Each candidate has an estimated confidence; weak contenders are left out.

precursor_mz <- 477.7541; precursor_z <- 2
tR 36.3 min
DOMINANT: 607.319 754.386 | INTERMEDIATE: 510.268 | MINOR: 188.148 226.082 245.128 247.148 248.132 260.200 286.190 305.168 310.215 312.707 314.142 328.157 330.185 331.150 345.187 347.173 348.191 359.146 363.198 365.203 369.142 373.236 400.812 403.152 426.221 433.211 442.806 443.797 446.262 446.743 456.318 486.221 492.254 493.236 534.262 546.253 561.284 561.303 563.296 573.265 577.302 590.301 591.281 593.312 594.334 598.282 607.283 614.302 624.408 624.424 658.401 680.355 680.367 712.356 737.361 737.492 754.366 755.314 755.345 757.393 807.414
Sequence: TVFPFSTR - 98%
Mods: none | Chemical formula: C45H67N11O12 | Cleavages seen: 4 of 7 | Taxon: Caulobacter vibrioides | Measured neutral mass: 953.494 Da | Cleavage: one end was not made by the enzyme
Marked peaks: internal-FP 245.128, y3-H2O 345.187, b3 348.191, y3 363.198, y4-H2O 492.254, y4-NH3 493.236, y4 510.268, y5 607.319, y6-NH3 737.361, y6 754.386

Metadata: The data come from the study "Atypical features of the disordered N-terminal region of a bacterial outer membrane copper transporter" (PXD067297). This sample is of Caulobacter vibrioides NA1000 origin. Recorded for this sample: strain: NA1000; medium: PYE. Cleavage enzyme: trypsin. Instrument for these spectra: timsTOF Pro.